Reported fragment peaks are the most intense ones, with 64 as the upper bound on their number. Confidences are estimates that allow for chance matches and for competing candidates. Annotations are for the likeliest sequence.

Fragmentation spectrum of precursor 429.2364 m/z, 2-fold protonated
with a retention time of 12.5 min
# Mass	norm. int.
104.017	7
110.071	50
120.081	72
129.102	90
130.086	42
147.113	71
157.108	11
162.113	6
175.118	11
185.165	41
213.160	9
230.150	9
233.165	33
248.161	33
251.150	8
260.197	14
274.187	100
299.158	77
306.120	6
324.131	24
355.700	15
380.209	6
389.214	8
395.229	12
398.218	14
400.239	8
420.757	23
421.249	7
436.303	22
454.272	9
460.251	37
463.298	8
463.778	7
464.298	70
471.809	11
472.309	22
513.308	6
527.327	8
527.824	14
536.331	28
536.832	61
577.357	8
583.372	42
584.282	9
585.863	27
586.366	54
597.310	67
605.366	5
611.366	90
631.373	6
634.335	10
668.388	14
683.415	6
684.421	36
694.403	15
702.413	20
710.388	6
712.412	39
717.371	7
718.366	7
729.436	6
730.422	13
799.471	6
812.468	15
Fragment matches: 175.118 [y1]; 274.187 [y2]; 389.214 [y3]; 460.251 [y4]; 597.310 [y5]; 299.158 [y5++]; 710.388 [y6]; 355.700 [y6++]; 398.218 [b3]; 584.282 [b5]; 157.108 [y1-H2O]; 380.209 [b3-H2O]; 233.165 [a2]; 324.131 [HAD internal]; 110.071 [H immonium]; 120.081 [F immonium]
Rank 1: FLHADVR
Assignment confidence: 99%
Modified residues: none
Molecular formula: C39H60N12O10
Calculated mass: 856.4555 Da
Precursor error: +3.2 ppm
Intensity explained: 33%
Bonds covered: 6 of 6
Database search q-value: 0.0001
Source protein: dTDP-glucose 4,6-dehydratase (Amuc_0209, B2UMA4)
Protein's organism: Akkermansia muciniphila
Precursor neutral mass: 856.458 Da
Probably co-isolated: RPPIFTK (2+), giving 147.113 [y1]; 248.161 [y2]; 395.229 [y3]; 464.298 [b4]; 605.366 [y5]; 611.366 [b5]; 702.413 [y6]; 712.412 [b6]

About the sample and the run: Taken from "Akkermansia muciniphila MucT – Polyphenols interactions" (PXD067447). The origin of the sample is Akkermansia muciniphila ATCC BAA-835. Experimental condition: strain: MucT (ATCC BAA-835); material: cells; medium: basal medium; treatment: vehicle control; time: 12 h. Enzyme used for proteolysis: trypsin. Instrument = Orbitrap Exploris 480; fragmentation = HCD.